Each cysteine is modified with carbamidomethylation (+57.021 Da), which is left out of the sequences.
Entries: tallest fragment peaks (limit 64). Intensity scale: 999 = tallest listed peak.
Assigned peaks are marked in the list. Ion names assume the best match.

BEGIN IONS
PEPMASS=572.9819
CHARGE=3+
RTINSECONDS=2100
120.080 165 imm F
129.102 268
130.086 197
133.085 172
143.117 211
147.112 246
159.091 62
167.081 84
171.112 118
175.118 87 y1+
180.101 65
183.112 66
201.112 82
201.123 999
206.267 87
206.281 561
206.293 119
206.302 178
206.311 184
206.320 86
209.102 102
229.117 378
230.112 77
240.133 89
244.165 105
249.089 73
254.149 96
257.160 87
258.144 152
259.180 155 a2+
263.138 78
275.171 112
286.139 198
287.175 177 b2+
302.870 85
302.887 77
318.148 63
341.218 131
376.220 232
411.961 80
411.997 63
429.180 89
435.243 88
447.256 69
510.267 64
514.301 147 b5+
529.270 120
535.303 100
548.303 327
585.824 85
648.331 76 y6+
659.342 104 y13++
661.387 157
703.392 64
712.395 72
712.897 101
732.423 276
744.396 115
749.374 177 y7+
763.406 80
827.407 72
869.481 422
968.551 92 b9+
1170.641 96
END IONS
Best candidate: (+26.02)-LFIGGLNVQTSESGLR
Confidence: low, 40%
Not ruled out: other (low, 60%)
Neutral mass: 1715.924 Da

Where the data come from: Sample: Mus musculus. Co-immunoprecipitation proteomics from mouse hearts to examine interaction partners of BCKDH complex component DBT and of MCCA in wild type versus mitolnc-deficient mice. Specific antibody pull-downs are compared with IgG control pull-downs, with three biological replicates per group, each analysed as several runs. The sample: treatment: anti-MCCA antibody pull-down. Proteolytic enzyme: trypsin. MS/MS on Q Exactive, fragmentation by HCD.